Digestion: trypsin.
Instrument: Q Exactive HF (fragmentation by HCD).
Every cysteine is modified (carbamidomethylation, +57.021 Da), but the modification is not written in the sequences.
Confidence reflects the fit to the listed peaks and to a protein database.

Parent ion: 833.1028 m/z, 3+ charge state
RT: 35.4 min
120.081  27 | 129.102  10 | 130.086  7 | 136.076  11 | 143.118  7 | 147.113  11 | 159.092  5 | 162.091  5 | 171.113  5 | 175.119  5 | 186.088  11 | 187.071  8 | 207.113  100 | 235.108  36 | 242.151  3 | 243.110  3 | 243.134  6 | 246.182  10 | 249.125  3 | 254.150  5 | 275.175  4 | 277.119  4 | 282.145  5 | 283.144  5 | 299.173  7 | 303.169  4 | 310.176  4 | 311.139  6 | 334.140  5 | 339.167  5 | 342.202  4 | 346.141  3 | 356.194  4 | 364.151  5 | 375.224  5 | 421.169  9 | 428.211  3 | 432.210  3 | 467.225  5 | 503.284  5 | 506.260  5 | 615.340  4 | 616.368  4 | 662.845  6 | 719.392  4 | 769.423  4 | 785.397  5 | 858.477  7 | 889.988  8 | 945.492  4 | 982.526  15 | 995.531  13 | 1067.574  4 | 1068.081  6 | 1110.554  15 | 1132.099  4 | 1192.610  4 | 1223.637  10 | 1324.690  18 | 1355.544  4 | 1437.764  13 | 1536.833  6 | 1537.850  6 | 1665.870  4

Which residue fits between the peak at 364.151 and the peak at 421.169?
A gap of 57.018 fits glycine (G), residue mass 57.021.

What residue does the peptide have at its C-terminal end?
Lysine, symbol K.

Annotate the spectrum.
120.081 -> Imm-F; 129.102 -> y1-H2O; 130.086 -> y1-NH3; 143.118 -> internal GL-CO; 147.113 -> y1; 171.113 -> internal GL; 186.088 -> internal GQ; 187.071 -> internal EG; 207.113 -> a2; 235.108 -> b2; 242.151 -> internal QL; 243.110 -> internal NQ; 243.134 -> internal LE; 246.182 -> y2; 249.125 -> internal FE-CO; 277.119 -> internal FE; 299.173 -> internal LGQ; 334.140 -> internal FEG; 342.202 -> internal LEV; 346.141 -> b3-H2O; 356.194 -> internal NQL; 364.151 -> b3; 375.224 -> y3; 421.169 -> b4; 428.211 -> internal GQLE; 467.225 -> internal TLDH; 503.284 -> y4; 616.368 -> y5; 662.845 -> y11^2+; 719.392 -> y12^2+; 858.477 -> y7; 889.988 -> y15^2+; 945.492 -> y16-NH3^2+; 982.526 -> y17^2+; 995.531 -> y8; 1067.574 -> y19^2+; 1068.081 -> y19^2+ isotope; 1110.554 -> y9; 1132.099 -> y20^2+; 1223.637 -> y10; 1324.690 -> y11; 1437.764 -> y12; 1536.833 -> y13; 1537.850 -> y13 isotope; 1665.870 -> y14

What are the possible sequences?
#1 SFEGLGQLEVLTLDHNQLQEVK 0.99

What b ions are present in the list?
b2, b3 and b4.

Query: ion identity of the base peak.
You are looking at a2 at m/z 207.113, which corresponds to the first 2 residues (SF), charge 1+, minus CO.

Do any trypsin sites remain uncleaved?
The peptide contains none.

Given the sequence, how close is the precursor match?
theoretical_mz=833.1026; error=+0.2 ppm.